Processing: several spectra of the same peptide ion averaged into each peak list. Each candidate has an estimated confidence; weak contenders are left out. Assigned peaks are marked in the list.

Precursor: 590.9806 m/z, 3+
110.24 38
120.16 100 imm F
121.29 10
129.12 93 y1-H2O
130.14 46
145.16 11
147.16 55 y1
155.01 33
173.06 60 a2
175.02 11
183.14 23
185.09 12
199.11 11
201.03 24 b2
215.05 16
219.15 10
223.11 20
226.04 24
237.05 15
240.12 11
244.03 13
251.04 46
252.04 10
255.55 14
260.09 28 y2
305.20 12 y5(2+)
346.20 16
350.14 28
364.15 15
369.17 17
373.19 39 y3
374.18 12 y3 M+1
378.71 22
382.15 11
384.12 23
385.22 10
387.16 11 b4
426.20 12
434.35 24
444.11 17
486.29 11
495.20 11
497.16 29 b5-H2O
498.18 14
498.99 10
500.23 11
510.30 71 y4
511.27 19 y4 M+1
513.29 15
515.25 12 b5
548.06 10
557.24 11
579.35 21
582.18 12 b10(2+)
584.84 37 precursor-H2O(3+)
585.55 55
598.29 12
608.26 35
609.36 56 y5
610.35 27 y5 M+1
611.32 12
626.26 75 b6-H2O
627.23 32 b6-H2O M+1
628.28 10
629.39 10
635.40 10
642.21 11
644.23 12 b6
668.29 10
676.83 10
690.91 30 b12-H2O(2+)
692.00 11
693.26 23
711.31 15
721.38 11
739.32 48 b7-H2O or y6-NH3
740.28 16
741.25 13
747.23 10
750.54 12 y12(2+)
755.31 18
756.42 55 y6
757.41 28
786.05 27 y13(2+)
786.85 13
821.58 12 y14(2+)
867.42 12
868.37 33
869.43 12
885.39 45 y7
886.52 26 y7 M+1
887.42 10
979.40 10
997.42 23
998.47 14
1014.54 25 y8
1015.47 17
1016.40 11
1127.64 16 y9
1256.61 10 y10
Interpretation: EAADKELEEFVHLLK (99%)
Elemental formula: C80H127N19O26 | Calculated mass: 1769.9200 Da | Explained intensity: 49% | Bonds covered: 14 of 14

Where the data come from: Biological source: Zea mays. Fragmented using HCD. Low-resolution MS/MS; allow 0.5 m/z on fragment masses.